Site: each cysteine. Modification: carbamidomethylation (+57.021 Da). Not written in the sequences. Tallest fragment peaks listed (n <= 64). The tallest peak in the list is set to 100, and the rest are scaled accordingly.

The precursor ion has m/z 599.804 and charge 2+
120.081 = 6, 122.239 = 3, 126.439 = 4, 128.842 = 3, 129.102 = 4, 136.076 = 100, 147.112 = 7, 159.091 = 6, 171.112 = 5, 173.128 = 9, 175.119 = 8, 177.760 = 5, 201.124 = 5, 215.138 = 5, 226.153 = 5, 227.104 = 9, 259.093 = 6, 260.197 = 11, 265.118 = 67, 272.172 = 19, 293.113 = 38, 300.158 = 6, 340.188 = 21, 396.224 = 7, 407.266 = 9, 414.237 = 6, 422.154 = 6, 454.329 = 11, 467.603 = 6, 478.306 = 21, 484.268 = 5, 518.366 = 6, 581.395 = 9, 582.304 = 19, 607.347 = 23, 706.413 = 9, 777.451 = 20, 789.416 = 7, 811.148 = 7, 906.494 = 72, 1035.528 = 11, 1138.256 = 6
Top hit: YEEAVEAFLK (very high)
PTMs: none
Calculated mass: 1197.5918 Da
Share of listed intensity explained: 69%
Backbone bonds with an ion: 9 of 9
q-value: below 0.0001
From protein: Aspartyl/asparaginyl beta-hydroxylase isoform X1 (LOC113496816, A0A7E5VUF0)
Residues: 832-841
Taxon: Trichoplusia ni
Ions assigned:
| m/z | ion |
|---|---|
| 120.081 | immonium F |
| 129.102 | y1-H2O+ |
| 136.076 | immonium Y |
| 147.112 | y1+ |
| 171.112 | int(AV) |
| 259.093 | int(EE) |
| 260.197 | y2+ |
| 265.118 | a2+ |
| 293.113 | b2+ |
| 300.158 | int(EAV) |
| 407.266 | y3+ |
| 422.154 | b3+ |
| 478.306 | y4+ |
| 607.347 | y5+ |
| 706.413 | y6+ |
| 777.451 | y7+ |
| 906.494 | y8+ |
| 1035.528 | y9+ |

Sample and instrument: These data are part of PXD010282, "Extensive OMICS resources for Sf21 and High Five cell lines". The study's record names Spodoptera frugiperda and Trichoplusia ni. Sample conditions: strain: High Five; material: cells; extract: tryptic peptides, high pH reversed-phase prefractionated; method: MaxQuant Andromeda peak list, HCD FTMS. For digestion, trypsin was used. Peaks come from MaxQuant's processed lists, in which most multiply charged fragments are given as 1+.